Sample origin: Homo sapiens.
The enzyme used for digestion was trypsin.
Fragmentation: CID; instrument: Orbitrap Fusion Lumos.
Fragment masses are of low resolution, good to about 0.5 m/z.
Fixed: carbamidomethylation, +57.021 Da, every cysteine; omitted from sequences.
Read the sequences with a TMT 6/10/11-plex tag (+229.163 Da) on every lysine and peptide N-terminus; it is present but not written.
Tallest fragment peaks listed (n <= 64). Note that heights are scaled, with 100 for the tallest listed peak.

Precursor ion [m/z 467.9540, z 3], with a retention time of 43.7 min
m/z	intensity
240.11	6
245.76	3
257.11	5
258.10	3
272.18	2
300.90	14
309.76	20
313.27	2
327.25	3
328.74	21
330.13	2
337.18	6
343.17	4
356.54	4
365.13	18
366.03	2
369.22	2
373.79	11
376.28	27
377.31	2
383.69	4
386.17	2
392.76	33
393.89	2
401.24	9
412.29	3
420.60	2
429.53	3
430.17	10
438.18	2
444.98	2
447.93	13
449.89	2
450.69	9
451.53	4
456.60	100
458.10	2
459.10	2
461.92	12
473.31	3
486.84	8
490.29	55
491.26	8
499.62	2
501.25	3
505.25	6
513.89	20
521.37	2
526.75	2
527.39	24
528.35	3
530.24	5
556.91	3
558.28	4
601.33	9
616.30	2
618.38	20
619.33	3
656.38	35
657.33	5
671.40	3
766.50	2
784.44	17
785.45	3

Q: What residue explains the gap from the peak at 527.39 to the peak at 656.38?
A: Subtraction gives 128.99, which matches the residue mass of glutamate (E) (129.04).

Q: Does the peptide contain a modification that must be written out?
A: No reportable modification.

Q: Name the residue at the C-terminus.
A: K, lysine.

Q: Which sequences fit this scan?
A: LLAEQQNK (near certain)

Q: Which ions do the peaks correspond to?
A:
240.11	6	unassigned
245.76	3	unassigned
257.11	5	unassigned
258.10	3	unassigned
272.18	2	unassigned
300.90	14	unassigned
309.76	20	y3^2+
313.27	2	unassigned
327.25	3	unassigned
328.74	21	b4^2+
330.13	2	unassigned
337.18	6	unassigned
343.17	4	b1
356.54	4	unassigned
365.13	18	unassigned
366.03	2	unassigned
369.22	2	unassigned
373.79	11	y4^2+
376.28	27	y1
377.31	2	y1 isotope
383.69	4	unassigned
386.17	2	unassigned
392.76	33	b5^2+
393.89	2	unassigned
401.24	9	unassigned
412.29	3	unassigned
420.60	2	unassigned
429.53	3	unassigned
430.17	10	unassigned
438.18	2	unassigned
444.98	2	unassigned
447.93	13	b6-H2O^2+
449.89	2	unassigned
450.69	9	unassigned
451.53	4	unassigned
456.60	100	b6^2+
458.10	2	unassigned
459.10	2	unassigned
461.92	12	precursor-H2O^3+
473.31	3	y2-NH3
486.84	8	unassigned
490.29	55	y2
491.26	8	y2 isotope
499.62	2	unassigned
501.25	3	unassigned
505.25	6	unassigned
513.89	20	b7^2+
521.37	2	unassigned
526.75	2	unassigned
527.39	24	b3
528.35	3	b3 isotope
530.24	5	y7^2+
556.91	3	unassigned
558.28	4	unassigned
601.33	9	y3-NH3
616.30	2	unassigned
618.38	20	y3
619.33	3	y3 isotope
656.38	35	b4
657.33	5	b4 isotope
671.40	3	unassigned
766.50	2	unassigned
784.44	17	b5
785.45	3	b5 isotope

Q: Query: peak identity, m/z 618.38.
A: The ion observed at m/z 618.38 is y3. It represents the last 3 residues (QNK), charge 1+.

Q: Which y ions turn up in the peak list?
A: y1, y2, y3, y4 and y7.

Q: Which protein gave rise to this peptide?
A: Splicing factor C9orf78 (C9orf78, Q9NZ63), residues 197 to 204.